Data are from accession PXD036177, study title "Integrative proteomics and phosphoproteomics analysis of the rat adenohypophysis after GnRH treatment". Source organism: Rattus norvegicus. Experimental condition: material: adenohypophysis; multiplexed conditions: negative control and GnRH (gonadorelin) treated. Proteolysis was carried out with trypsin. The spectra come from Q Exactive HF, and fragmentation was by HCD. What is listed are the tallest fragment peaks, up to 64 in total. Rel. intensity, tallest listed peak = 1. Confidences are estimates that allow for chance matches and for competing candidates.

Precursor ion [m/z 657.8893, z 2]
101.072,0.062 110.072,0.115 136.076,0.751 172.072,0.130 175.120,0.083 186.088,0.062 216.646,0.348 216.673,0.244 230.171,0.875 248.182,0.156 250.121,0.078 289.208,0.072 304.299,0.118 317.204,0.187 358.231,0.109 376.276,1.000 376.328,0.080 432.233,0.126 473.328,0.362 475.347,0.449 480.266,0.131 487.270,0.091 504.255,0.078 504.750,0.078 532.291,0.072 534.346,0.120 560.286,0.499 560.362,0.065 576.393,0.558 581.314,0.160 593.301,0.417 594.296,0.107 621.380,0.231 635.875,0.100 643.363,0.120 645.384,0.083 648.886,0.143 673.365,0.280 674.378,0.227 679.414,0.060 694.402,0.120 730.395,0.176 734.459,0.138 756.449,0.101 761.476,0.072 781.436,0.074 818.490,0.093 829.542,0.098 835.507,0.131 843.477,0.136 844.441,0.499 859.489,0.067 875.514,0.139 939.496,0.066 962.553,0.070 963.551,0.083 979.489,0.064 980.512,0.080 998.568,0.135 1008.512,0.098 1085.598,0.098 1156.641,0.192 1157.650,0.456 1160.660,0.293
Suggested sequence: (+229.16)-SYTLSGTK(+229.16) (99%)
Chemical formula: C53[13C]8H101N11[15N]2O18 | Calculated mass: 1313.7597 Da | Mass error: +3.3 ppm | Share of listed intensity explained: 35% | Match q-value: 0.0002 | Protein match: Glutaryl-CoA dehydrogenase, mitochondrial (Gcdh, A6IY64) | Taxon: Rattus norvegicus | Order taken from the database: G6-T7
Annotation:
y1+ +K(+229.16) 376.276
y3+ +GT 534.346
y4+ +S 621.380
y5+ +L 734.459
y6+ +T 835.507
y7+ +Y 998.568
b1+ +(+229.16)-S 317.204
b2+ +Y 480.266
b3+ +T 581.314
b4+ +L 694.402
b5+ +S 781.436
b7+ +GT 939.496
y6-NH3+ 818.490
a1+ 289.208
prec-H2O++ 648.886
Y immonium 136.076
tag ion 230.171
Another precursor seems to contribute: (+229.16)-SDGAIGNYSGGGQTVK(+229.16), 3+, precursor 657.02. Ions: b2+ 432.233, y2+ 475.347, b4+ 560.286, y3+ 576.393, b6+ 730.395, y5+ 761.476, b7+ 844.441, y7+ 875.514, y8+ 962.553